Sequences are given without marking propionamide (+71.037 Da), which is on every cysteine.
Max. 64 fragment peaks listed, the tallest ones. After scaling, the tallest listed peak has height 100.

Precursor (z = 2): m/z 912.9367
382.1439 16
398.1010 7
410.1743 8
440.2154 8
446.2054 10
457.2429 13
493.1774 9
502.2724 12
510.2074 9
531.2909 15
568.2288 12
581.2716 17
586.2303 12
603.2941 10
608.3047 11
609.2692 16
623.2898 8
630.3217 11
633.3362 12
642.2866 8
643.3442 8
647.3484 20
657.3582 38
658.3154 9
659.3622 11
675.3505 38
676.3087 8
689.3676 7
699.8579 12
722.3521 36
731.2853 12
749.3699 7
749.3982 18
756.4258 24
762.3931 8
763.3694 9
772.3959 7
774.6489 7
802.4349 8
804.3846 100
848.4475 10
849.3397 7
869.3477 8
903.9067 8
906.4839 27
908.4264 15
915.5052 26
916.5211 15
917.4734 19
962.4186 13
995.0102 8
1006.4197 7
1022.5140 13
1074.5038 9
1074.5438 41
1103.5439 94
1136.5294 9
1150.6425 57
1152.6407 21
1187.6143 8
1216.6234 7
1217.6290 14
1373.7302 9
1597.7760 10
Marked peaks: 531.2909: y5; 689.3676: y7 +GT; 804.3846: y8 +D; 917.4734: y9 +I; 1103.5439: y10 +W; 1216.6234: y11 +I; 1597.7760: y14 +AM[+15.9949]Y; 446.2054: b4; 609.2692: b5 +Y; 722.3521: b6 +I; 908.4264: b7 +W; 1136.5294: b9 +ID; 457.2429: y4-NH3; 581.2716: a5; 382.1439: internal-AM[+15.9949]Y
Peptide call: VQAM[+15.9949]YIWIDGTGEGLR [very likely, 90%]
Modifications: oxidation on M4
Chemical formula: C81H125N21O25S
Theoretical neutral mass: 1823.8876 Da
Mass error: -15.8 ppm
Matched intensity: 36%
Bond coverage: 8 of 15
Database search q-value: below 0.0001
Measured neutral mass: 1823.859 Da

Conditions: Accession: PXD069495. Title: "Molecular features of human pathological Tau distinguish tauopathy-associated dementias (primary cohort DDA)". The sample originates from Homo sapiens. Experimental condition: material: cerebral cortex; clinical group: chronic traumatic encephalopathy; extract: sarkosyl-insoluble fraction. enzyme=trypsin. The instrument was timsTOF Pro.